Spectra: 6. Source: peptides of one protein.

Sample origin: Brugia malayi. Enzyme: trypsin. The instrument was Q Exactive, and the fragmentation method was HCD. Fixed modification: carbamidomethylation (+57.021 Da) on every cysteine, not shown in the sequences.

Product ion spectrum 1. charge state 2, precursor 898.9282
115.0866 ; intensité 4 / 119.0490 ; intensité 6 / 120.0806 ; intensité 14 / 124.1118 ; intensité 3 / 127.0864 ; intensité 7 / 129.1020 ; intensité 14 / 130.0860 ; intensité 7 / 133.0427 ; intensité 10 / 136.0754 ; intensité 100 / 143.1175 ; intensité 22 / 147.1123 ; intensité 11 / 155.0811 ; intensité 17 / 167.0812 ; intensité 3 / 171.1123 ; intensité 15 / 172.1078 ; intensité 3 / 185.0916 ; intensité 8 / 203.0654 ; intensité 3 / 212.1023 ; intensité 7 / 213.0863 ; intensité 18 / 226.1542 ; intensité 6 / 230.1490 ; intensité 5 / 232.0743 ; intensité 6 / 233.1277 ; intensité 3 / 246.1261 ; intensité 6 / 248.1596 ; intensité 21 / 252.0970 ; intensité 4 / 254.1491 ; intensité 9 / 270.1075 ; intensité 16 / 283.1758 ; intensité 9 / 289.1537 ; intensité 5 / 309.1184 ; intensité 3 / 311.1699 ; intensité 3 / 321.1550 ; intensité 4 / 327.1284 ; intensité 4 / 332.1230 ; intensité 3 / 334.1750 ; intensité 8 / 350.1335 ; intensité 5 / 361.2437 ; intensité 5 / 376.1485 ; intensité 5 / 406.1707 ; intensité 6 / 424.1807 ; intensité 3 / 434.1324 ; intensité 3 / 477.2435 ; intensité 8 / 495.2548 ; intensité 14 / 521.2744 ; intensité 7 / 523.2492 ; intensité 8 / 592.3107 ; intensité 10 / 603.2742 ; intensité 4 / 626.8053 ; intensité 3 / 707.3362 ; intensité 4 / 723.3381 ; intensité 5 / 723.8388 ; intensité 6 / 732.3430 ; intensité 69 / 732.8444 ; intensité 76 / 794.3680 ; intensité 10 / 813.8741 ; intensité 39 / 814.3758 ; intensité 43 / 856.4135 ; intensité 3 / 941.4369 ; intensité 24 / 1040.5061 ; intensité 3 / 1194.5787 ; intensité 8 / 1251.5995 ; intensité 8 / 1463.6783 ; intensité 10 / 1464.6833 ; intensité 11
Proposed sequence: AVYPDGPGVFSDACITK
Confidence in the match: 0.99
Interpreted peaks:
immonium Y	136.0754
y14++ isotope	732.8444
y14++	732.3430
y15++ isotope	814.3758
y15++	813.8741
y8+	941.4369
a2+	143.1175
y2+	248.1596
internal-PD	213.0863
internal-GP	155.0811
internal-PDG	270.1075
b2+	171.1123
immonium F	120.0806
y1-H2O+	129.1020
y14+ isotope	1464.6833
y1+	147.1123
y14+	1463.6783
immonium C(cam)	133.0427
y5+	592.3107
y7+	794.3680
internal-PGV	254.1491
y12+	1251.5995
internal-PDGPGV	523.2492
internal-PD-CO	185.0916
y11+	1194.5787
b3+	334.1750
y1-NH3+	130.0860
y4+	521.2744
internal-GPG	212.1023
internal-GP-CO	127.0864
y14-H2O++ isotope	723.8388
internal-AC	232.0743
y14-H2O++	723.3381
y3+	361.2437
internal-FSD	350.1335
y2-H2O+	230.1490
internal-YPD	376.1485
b6+	603.2742
y6+	707.3362
internal-DGPG	327.1284
internal-PDGPG	424.1807
y9+	1040.5061
internal-SD	203.0654
b9+	856.4135
internal-FSD-H2O	332.1230
internal-GPGV	311.1699
internal-SDAC	434.1324

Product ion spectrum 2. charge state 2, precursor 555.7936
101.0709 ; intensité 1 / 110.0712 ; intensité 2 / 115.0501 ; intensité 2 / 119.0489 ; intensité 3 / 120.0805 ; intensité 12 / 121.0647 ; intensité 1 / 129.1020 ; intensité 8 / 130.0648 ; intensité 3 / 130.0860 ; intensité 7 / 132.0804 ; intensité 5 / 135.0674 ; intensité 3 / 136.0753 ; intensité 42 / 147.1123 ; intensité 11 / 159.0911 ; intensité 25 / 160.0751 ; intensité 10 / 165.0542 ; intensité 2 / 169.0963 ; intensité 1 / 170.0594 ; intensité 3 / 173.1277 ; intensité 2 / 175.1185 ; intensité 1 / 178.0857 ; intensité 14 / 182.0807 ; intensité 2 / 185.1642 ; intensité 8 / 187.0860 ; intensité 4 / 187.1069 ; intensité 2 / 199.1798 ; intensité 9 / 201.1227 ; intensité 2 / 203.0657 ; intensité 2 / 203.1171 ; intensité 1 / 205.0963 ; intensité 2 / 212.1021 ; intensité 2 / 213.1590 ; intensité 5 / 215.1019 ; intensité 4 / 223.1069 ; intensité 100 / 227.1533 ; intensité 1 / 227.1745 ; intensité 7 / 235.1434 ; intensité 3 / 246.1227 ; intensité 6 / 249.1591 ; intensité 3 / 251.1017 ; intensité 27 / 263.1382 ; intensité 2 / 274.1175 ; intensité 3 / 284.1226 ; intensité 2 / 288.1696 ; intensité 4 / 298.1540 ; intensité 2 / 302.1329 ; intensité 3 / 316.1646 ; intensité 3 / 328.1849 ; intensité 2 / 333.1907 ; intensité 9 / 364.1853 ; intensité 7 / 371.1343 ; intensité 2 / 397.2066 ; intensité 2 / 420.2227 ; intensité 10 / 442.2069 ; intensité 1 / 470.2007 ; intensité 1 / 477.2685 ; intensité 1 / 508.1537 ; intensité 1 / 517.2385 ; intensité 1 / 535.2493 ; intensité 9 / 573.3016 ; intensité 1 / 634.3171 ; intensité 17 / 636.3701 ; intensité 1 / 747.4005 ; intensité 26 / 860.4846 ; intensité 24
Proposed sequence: SYILVDSWK
Confidence in the match: 0.99
Interpreted peaks:
a2+	223.1069
immonium Y	136.0753
b2+	251.1017
y6+	747.4005
immonium W	159.0911
y7+	860.4846
y5+	634.3171
y1+	147.1123
y3+	420.2227
internal-IL-CO	199.1798
y4+	535.2493
y2+	333.1907
y1-H2O+	129.1020
internal-LV-CO	185.1642
y1-NH3+	130.0860
b3+	364.1853
internal-IL	227.1745
internal-SW-CO	246.1227
internal-LV	213.1590
internal-VD	215.1019
internal-SW	274.1175
y2-NH3+	316.1646
internal-VDS	302.1329
internal-DS	203.0657
internal-LVD	328.1849
internal-VD-CO	187.1069
internal-VDS-H2O	284.1226
y4-H2O+	517.2385
b4+	477.2685

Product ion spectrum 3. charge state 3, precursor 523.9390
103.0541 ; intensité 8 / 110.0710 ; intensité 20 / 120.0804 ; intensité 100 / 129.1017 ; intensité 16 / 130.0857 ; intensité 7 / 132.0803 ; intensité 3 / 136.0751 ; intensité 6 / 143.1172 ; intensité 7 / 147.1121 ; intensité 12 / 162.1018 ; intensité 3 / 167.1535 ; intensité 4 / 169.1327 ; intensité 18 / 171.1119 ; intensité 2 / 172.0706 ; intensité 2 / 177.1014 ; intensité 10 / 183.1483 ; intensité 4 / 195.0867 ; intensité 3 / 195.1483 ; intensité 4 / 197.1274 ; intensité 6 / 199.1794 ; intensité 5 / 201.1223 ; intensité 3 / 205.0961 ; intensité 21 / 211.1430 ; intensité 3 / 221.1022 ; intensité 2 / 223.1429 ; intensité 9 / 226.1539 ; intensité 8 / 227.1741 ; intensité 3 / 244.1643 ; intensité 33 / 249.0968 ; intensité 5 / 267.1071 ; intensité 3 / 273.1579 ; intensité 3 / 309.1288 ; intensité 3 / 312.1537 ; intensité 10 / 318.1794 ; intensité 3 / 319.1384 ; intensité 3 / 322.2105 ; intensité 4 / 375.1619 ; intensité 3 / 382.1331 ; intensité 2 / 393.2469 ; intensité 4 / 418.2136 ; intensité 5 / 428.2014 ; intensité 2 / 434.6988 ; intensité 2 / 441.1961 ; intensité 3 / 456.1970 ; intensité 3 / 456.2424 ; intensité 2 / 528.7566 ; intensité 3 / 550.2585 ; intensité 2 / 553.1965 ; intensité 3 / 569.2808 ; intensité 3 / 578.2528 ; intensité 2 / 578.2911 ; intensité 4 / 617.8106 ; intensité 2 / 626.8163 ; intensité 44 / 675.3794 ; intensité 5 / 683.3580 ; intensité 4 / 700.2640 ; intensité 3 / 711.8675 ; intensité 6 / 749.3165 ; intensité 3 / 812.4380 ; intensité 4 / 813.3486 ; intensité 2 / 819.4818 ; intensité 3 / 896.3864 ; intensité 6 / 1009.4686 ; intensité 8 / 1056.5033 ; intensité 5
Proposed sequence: FGLPVDEHGNFLPK
Confidence in the match: 0.99
Interpreted peaks:
immonium F	120.0804
y11++	626.8163
y2+	244.1643
b2+	205.0961
immonium H	110.0710
internal-PV-CO	169.1327
y1-H2O+	129.1017
y1+	147.1121
a2+	177.1014
internal-PVD	312.1537
y2-H2O+	226.1539
y1-NH3+	130.0857
internal-GL-CO	143.1172
internal-PV	197.1274
y13++	711.8675
internal-EH-H2O	249.0968
y11+++	418.2136
y6+	675.3794
y9+	1056.5033
y10++	578.2911
y7+	812.4380
internal-LP-CO	183.1483
y12++	683.3580
internal-EH	267.1071
internal-PVDE	441.1961
internal-HG	195.0867
internal-HGN	309.1288
b3+	318.1794
internal-LP	211.1430
internal-GNF	319.1384
internal-HGNF	456.1970
y9++	528.7566
y10-H2O++	569.2808
internal-PVDEH	578.2528
internal-DEH	382.1331
internal-GL	171.1119
y11-H2O++	617.8106
internal-GN	172.0706

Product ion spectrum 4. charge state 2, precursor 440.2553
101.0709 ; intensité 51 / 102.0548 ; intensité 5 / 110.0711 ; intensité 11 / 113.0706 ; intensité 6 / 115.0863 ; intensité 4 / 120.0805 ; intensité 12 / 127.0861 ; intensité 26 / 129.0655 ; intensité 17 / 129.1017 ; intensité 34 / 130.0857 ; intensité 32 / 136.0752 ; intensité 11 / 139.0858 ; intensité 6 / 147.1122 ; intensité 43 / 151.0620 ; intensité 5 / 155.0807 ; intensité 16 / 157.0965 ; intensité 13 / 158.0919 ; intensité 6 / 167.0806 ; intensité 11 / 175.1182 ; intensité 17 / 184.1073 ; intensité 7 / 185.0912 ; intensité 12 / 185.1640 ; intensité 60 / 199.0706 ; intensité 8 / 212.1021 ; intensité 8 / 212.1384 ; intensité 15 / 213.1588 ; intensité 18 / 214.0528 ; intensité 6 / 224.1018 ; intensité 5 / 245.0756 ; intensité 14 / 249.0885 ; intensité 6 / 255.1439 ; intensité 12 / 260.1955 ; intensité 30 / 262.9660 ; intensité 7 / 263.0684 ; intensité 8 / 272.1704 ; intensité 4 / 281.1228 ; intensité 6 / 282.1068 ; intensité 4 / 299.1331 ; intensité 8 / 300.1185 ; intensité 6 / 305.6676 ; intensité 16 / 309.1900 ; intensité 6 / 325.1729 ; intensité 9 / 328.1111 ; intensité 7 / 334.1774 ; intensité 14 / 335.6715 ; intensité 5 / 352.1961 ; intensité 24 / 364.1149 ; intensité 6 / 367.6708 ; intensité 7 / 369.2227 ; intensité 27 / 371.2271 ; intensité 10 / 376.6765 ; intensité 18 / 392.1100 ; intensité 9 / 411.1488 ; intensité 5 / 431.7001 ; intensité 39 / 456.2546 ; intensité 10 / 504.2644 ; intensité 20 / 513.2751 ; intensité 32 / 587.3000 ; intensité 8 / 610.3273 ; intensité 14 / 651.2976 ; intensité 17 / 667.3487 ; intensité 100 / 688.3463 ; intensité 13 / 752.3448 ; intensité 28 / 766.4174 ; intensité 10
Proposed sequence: IVGPGSPPR
Confidence in the match: 0.99
Interpreted peaks:
y7+	667.3487
a2+	185.1640
y5+	513.2751
y3+	369.2227
y3-NH3+	352.1961
b2+	213.1588
y1+	175.1182
y6++	305.6676
y6+	610.3273
y7++	334.1774
y2-NH3+	255.1439
y8+	766.4174
y4+	456.2546
y7-H2O++	325.1729
internal-GPG	212.1021
internal-GPGS	299.1331
y1-NH3+	158.0919
y2+	272.1704

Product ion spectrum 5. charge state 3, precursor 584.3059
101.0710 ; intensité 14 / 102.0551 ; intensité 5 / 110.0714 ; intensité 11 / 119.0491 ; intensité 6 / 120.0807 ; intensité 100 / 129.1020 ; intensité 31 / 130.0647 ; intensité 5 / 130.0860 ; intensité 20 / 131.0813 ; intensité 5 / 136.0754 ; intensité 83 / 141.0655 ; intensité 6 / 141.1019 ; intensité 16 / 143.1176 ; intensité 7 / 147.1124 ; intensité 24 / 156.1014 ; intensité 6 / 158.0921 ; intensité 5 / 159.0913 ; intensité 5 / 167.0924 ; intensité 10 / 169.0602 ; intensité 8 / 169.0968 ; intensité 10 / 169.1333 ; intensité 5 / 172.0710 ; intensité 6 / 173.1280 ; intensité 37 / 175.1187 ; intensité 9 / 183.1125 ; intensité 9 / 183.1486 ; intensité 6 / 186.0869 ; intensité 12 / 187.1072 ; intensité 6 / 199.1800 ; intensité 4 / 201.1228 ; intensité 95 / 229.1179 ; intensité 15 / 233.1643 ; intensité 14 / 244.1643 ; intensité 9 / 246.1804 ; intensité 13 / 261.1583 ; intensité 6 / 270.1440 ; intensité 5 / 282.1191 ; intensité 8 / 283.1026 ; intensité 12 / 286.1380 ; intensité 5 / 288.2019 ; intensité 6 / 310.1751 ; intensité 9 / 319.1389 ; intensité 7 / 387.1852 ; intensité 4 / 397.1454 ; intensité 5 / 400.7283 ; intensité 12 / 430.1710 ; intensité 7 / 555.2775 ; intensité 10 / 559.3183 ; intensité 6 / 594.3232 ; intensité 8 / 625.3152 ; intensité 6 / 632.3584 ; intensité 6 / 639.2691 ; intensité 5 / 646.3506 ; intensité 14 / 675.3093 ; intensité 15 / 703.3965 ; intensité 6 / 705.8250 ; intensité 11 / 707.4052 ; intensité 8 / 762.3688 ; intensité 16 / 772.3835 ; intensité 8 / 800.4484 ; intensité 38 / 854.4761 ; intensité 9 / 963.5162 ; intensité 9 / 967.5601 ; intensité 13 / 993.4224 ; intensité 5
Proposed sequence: DIQGNFIYPATGLDVK
Confidence in the match: 0.99
Interpreted peaks:
immonium F	120.0807
a2+	201.1228
immonium Y	136.0754
y8+	800.4484
y1-H2O+	129.1020
y1+	147.1124
y1-NH3+	130.0860
internal-PA-CO	141.1019
b2+	229.1179
b6+	675.3093
immonium Q	101.0710
internal-FI-CO	233.1643
y2+	246.1804
internal-QG	186.0869
y8++	400.7283
internal-PATGLD	555.2775
internal-PA	169.0968
y9+	963.5162
internal-GNF	319.1389
internal-GN	172.0710
y6+	632.3584
y7+	703.3965
internal-FI	261.1583
internal-QG-CO	158.0921
internal-GLD	286.1380
internal-PAT	270.1440
internal-TGLD	387.1852

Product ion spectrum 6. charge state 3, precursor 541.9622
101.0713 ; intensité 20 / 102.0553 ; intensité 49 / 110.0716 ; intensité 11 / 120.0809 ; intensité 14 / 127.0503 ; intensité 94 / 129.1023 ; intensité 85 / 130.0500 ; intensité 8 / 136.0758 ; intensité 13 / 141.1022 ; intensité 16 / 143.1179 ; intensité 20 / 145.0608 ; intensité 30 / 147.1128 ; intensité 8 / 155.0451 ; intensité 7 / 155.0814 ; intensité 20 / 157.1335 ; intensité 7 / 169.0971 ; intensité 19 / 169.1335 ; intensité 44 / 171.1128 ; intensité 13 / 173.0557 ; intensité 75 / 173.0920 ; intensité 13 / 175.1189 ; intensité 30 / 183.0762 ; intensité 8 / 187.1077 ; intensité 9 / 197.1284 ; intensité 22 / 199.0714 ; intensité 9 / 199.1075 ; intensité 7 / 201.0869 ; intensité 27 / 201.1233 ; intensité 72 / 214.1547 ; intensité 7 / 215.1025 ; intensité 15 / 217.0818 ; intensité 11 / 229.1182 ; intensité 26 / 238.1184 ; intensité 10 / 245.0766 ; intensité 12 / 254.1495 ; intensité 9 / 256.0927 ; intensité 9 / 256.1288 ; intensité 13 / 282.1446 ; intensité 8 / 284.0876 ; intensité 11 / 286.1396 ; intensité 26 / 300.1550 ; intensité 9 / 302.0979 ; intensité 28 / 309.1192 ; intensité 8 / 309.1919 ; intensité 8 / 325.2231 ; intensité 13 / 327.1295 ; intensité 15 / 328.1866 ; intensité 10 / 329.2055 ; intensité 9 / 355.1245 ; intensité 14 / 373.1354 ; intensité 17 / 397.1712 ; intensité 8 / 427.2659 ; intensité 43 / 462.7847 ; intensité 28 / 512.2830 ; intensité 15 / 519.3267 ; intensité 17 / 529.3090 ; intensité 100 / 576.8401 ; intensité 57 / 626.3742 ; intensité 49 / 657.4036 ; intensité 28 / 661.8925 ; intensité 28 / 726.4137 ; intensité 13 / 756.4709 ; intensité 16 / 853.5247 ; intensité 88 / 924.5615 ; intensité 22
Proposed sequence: GDEAVDIAPVKPGTVR
Confidence in the match: 0.99
Interpreted peaks:
y5+	529.3090
y8+	853.5247
b2+	173.0557
internal-TV	201.1233
y11++	576.8401
y12++	626.3742
immonium E	102.0553
internal-PV-CO	169.1335
y8++	427.2659
y1+	175.1189
a2+	145.0608
b3+	302.0979
y9++	462.7847
y6+	657.4036
y13++	661.8925
internal-EA	201.0869
internal-DI	229.1182
internal-AVD	286.1396
y9+	924.5615
internal-PV	197.1284
internal-PG	155.0814
internal-AV-CO	143.1179
internal-AP	169.0971
y10++	519.3267
b4+	373.1354
y7+	756.4709
internal-AP-CO	141.1022
internal-VD	215.1025
y5-NH3+	512.2830
b4-H2O+	355.1245
internal-PGT	256.1288
internal-PVK	325.2231
internal-AV	171.1128
internal-EA-CO	173.0920
y14++	726.4137
internal-DE	245.0766
b3-H2O+	284.0876
internal-DE-CO	217.0818
internal-PGT-H2O	238.1184
internal-VDI	328.1866
internal-VD-CO	187.1077
y6++	329.2055
internal-EAV	300.1550
internal-EAV-H2O	282.1446
internal-EA-H2O	183.0762
b2-H2O+	155.0451

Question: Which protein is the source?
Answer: Uncharacterized protein (Bma-dig-1, A0A4E9F4E4).